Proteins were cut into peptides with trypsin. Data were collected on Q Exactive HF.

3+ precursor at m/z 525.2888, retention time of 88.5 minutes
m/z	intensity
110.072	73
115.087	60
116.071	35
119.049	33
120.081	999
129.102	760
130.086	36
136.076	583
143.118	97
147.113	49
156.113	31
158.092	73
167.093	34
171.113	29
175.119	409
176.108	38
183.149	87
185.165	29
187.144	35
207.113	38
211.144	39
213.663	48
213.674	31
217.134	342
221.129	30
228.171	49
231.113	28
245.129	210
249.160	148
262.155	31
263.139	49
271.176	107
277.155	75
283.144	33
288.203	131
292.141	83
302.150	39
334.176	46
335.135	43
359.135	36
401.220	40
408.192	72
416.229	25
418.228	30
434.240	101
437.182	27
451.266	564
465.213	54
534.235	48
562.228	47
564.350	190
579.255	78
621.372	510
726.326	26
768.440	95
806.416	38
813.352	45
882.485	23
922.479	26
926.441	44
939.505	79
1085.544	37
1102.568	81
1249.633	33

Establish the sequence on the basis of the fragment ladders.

A precursor at m/z 525.2888 with charge 3+ means a neutral mass of 1572.845 Da.

Series: y; read from: C-terminus; start: water plus a proton (19.018):
y1 175.119: +156.101 = R
y2 288.203: +113.084 = L/I
y3 451.266: +163.063 = Y
y4 564.350: +113.084 = L/I
y5 621.372: +57.022 = G
y6 768.440: +147.068 = F
y7 882.485: +114.045 = N
y8 939.505: +57.020 = G
y9 1102.568: +163.063 = Y
y10 1249.633: +147.065 = F
Gap from the last y ion to MH+: 324.22 = a gap, left open

With a proton (1.007) as the starting point, the b ladder from the N-terminus reads:
b2 228.171: +227.164 = possibly K + V
b 806.416: +578.245 = a gap, left open

From b 228.171, y 1249.633 and the neutral mass: 97.06 = P

These singly charged ions give only part of the sequence: <227.164>PFYGNFGLYLR. Read L as L or I.

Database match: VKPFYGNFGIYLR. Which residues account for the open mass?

- VK: calculated 227.163, observed 227.164
Calculated mass 1572.845 Da; observed 1572.845 Da.

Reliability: 0.98
Peak annotations:
175.119 → y1
288.203 → y2
451.266 → y3
564.350 → y4
621.372 → y5
768.440 → y6
882.485 → y7
939.505 → y8
1102.568 → y9
1249.633 → y10
228.171 → b2
806.416 → b7
158.092 → y1-NH3
271.176 → y2-NH3
434.240 → y3-NH3
922.479 → y8-NH3
1085.544 → y9-NH3
211.144 → b2-NH3
143.118 → internal GI-CO
171.113 → internal GI
217.134 → internal PF-CO
245.129 → internal PF
249.160 → internal IY-CO
277.155 → internal IY
334.176 → internal GIY
335.135 → internal YGN
408.192 → internal PFY
465.213 → internal PFYG
579.255 → internal PFYGN
726.326 → internal PFYGNF
120.081 → imm F
136.076 → imm Y